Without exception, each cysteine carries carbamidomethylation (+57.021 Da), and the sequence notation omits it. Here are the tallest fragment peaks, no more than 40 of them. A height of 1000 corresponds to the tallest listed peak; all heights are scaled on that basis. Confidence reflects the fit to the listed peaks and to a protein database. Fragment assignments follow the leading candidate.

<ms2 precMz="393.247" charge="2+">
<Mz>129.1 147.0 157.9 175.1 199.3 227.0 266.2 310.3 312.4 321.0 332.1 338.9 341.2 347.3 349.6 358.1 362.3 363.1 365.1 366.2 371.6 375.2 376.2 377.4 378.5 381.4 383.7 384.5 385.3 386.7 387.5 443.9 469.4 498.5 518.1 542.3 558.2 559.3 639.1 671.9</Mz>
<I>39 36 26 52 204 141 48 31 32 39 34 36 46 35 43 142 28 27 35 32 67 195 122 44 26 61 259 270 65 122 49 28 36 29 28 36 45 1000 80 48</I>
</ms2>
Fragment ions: 175.1 is y1 | 199.3 is a2 | 227.0 is b2 | 358.1 is y3-NH3 | 375.2 is y3 | 384.5 is parent-H2O^2 | 542.3 is y5-NH3 | 559.3 is y5
Match: LLLASP(ox)R
Certainty: tentative, 50%
Lower-ranked matches: ILLEAAR, speculative, 35%; other, speculative, 15%
Precursor neutral mass: 784.479 Da

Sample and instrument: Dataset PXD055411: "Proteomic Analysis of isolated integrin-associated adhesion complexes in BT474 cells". The sample material stems from Homo sapiens. Recorded for this sample: strain: BT474; material: isolated integrin-associated adhesion complexes. Analysis was carried out on LTQ FT. The fragment scans are low resolution (about ±0.5 m/z).